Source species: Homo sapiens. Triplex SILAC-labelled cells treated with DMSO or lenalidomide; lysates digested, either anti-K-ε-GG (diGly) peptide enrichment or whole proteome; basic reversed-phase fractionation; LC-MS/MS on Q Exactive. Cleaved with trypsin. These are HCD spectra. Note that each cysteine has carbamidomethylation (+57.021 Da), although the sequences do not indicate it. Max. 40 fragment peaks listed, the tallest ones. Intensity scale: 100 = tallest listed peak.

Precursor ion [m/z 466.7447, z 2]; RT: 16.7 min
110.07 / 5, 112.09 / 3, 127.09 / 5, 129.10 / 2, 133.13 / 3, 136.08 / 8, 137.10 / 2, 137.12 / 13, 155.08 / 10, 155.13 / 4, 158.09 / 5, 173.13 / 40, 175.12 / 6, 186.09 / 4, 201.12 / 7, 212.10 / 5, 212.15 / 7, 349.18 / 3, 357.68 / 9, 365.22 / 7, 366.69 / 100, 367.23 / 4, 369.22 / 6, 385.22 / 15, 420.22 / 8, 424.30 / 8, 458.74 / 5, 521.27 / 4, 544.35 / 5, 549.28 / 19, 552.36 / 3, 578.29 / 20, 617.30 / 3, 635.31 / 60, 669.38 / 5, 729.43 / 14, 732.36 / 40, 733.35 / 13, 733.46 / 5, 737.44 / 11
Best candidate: SLPGGTASSR
P(correct): 0.99
Other contenders: none
PTMs: none
Mass error: +2.7 ppm
Explained intensity: 66%
Bond coverage: 7 of 9
Protein match: Sp110 nuclear body protein (SP110, Q9HB58)
Position in protein: 296-305
Taxon: Homo sapiens
Neutral mass: 931.475 Da
Fragment assignments: 112.09 imm R-NH3, 127.09 int. PG-CO, 155.08 int. PG, 158.09 y1-NH3, 173.13 a2, 175.12 y1, 201.12 b2, 212.10 int. PGG, 349.18 y3, 357.68 y8-H2O++, 366.69 y8++, 420.22 y4, 521.27 y5, 578.29 y6, 617.30 y7-H2O, 635.31 y7, 732.36 y8